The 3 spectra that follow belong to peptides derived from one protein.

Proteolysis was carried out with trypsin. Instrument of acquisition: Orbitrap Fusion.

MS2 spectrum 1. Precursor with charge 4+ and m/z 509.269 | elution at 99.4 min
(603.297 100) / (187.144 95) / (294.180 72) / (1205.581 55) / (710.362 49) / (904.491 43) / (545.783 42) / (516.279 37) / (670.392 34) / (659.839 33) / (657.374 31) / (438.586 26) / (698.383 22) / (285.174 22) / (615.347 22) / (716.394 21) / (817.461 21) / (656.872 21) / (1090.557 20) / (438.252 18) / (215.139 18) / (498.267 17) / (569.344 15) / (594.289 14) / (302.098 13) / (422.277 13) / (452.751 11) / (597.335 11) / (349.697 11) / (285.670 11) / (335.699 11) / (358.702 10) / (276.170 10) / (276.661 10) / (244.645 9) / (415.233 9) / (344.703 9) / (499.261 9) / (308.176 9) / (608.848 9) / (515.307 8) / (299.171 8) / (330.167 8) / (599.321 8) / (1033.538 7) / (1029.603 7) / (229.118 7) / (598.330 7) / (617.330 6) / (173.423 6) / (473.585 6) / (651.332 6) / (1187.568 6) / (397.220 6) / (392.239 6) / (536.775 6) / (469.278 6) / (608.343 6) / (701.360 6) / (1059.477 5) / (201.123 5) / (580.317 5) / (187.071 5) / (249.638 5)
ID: TGKQTVTIDGESFTFKFK (99%)
Identified fragments: internal GE (187.071) | internal TI-CO (187.144) | internal TV (201.123) | internal TI (215.139) | internal ID (229.118) | b5-H2O++ (249.638) | y2-H2O (276.170) | y4-NH3++ (276.661) | y4++ (285.174) | y2 (294.180) | b6-H2O++ (299.171) | internal DGE (302.098) | b6++ (308.176) | internal TID (330.167) | y5++ (335.699) | b7-H2O++ (349.697) | b7++ (358.702) | b4-H2O (397.220) | b4 (415.233) | y3 (422.277) | y7++ (452.751) | b5-H2O (498.267) | b5 (516.279) | y9-H2O++ (536.775) | y9++ (545.783) | y4 (569.344) | y10-H2O++ (594.289) | b6-H2O (597.335) | y10++ (603.297) | b6 (615.347) | y11++ (659.839) | y5 (670.392) | b7-H2O (698.383) | y12-H2O++ (701.360) | y12++ (710.362) | b7 (716.394) | y6 (817.461) | y7 (904.491) | y8 (1033.538) | y9 (1090.557) | y10-H2O (1187.568) | y10 (1205.581)

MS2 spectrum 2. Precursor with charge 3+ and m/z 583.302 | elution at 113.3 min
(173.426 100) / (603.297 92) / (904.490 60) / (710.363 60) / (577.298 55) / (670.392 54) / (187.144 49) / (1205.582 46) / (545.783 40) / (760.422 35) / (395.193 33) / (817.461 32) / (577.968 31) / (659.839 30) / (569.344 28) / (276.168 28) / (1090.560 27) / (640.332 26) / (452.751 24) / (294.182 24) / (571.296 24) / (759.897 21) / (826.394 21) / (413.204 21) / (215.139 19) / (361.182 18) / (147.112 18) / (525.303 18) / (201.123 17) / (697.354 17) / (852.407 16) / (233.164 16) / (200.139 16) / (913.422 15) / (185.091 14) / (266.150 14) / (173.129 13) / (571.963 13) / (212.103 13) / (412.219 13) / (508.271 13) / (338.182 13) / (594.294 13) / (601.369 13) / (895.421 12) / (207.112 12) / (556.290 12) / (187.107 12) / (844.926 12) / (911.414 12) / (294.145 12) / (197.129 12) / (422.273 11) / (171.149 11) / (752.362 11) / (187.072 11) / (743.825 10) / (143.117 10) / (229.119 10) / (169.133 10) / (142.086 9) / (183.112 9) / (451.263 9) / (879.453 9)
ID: QTVTIDGESFTFKFK (99%)
Identified fragments: y1 (147.112) | internal TV-CO (173.129) | internal TV-H2O (183.112) | internal GE (187.072) | internal TI-CO (187.144) | internal TI-H2O (197.129) | internal TV (201.123) | b2-H2O (212.103) | internal TI (215.139) | internal ID (229.119) | y2 (294.182) | b4-H2O (412.219) | b4-NH3 (413.204) | y3 (422.273) | y7++ (452.751) | y8-H2O++ (508.271) | b5-H2O (525.303) | y9++ (545.783) | y4 (569.344) | p-H2O+++ (577.298) | y10-H2O++ (594.294) | y10++ (603.297) | b6-H2O (640.332) | y11++ (659.839) | y5 (670.392) | b7-H2O (697.354) | y12++ (710.363) | y13++ (759.897) | y6 (817.461) | b8-H2O (826.394) | y7 (904.490) | b9-H2O (913.422) | y9 (1090.560) | y10 (1205.582)

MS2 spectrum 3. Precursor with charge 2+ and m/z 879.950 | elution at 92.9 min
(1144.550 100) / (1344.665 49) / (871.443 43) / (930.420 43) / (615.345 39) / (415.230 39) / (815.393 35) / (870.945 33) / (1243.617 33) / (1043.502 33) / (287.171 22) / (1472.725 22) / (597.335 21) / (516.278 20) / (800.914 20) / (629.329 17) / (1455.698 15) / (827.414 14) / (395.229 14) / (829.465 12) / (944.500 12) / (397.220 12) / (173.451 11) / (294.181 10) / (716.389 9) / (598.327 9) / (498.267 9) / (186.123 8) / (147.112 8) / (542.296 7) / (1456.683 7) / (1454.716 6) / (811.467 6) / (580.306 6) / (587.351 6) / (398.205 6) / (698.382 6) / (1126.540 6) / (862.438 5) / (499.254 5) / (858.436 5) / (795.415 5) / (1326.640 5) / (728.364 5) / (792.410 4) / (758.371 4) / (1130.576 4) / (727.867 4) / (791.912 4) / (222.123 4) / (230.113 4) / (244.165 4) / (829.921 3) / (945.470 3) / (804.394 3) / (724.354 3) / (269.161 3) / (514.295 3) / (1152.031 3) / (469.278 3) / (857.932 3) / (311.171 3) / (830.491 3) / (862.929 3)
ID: TGKQTVTIDGESFTFK (99%)
Identified fragments: y1 (147.112) | internal GK (186.123) | internal QT (230.113) | b3-H2O (269.161) | b3 (287.171) | y2 (294.181) | y3 (395.229) | b4-H2O (397.220) | b4-NH3 (398.205) | b4 (415.230) | b5-H2O (498.267) | b5-NH3 (499.254) | b5 (516.278) | y4 (542.296) | a6 (587.351) | b6-H2O (597.335) | b6 (615.345) | y5 (629.329) | b7-H2O (698.382) | b7 (716.389) | b14-H2O++ (724.354) | y13-H2O++ (727.867) | y13-H2O++ 13C (728.364) | y6 (758.371) | y14-H2O++ (791.912) | y14-H2O++ 13C (792.410) | y14++ (800.914) | b8-H2O (811.467) | y7 (815.393) | p-H2O++ (870.945) | p-NH3++ (871.443) | y8 (930.420) | b9 (944.500) | y9 (1043.502) | y10-H2O (1126.540) | b11 (1130.576) | y10 (1144.550) | y11 (1243.617) | y12 (1344.665) | y13-H2O (1454.716) | y13-NH3 (1455.698) | y13 (1472.725)

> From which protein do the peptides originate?
Cell wall-binding repeat protein (CLOSTASPAR_06705, C0DBP8, [Clostridium] asparagiforme).

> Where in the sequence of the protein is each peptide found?
TGKQTVTIDGESFTFK (362-377), TGKQTVTIDGESFTFKFK (362-379), QTVTIDGESFTFKFK (365-379).

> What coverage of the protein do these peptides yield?
The coverage comes to 18 of 501 residues, or 4%.